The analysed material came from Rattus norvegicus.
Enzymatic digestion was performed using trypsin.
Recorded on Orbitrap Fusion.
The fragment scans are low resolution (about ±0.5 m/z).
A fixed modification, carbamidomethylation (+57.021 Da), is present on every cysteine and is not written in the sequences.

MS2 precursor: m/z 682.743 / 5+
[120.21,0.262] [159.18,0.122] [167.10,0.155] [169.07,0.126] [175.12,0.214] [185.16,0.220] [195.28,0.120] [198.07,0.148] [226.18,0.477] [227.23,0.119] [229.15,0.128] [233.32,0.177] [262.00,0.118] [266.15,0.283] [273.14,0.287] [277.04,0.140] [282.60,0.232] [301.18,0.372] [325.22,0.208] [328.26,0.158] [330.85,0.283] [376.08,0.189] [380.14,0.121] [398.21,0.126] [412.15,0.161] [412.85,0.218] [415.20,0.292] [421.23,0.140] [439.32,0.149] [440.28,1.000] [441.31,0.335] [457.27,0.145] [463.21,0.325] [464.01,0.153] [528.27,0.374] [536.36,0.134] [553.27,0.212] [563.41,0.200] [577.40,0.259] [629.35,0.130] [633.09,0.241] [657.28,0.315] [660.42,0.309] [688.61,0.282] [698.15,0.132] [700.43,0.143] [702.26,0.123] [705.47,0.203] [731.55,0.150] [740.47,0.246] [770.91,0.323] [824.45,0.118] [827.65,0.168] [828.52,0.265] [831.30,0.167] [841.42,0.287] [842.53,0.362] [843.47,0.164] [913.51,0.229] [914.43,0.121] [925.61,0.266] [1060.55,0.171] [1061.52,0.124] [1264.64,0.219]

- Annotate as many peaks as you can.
  175.12 -> y1 +R, 440.28 -> y4 +PPA, 577.40 -> y5 +H, 705.47 -> y6 +Q, 842.53 -> y7 +H, 913.51 -> y8 +A, 457.27 -> y8^2, 1060.55 -> y9 +F, 1264.64 -> y11 +GF, 770.91 -> y13^2 +FE, 827.65 -> y14^2 +I, 301.18 -> b2 +HY, 415.20 -> b3 +N, 528.27 -> b4 +L, 657.28 -> b5 +E, 229.15 -> y2-NH3, 325.22 -> y3-H2O, 824.45 -> y7-H2O, 398.21 -> b3-NH3, 841.42 -> b7-H2O, 273.14 -> a2, 629.35 -> a5, 633.09 -> y11^2 or b11-H2O^2, 120.21 -> F immonium, 441.31 -> y4 isotope, 843.47 -> y7 isotope, 914.43 -> y8 isotope, 1061.52 -> y9 isotope

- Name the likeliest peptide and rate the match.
  1. HYNLETTVPQVNNFVIFEGFFAHQHPPAR, confident, 99%

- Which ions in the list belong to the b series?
  b2, b3, b4 and b5.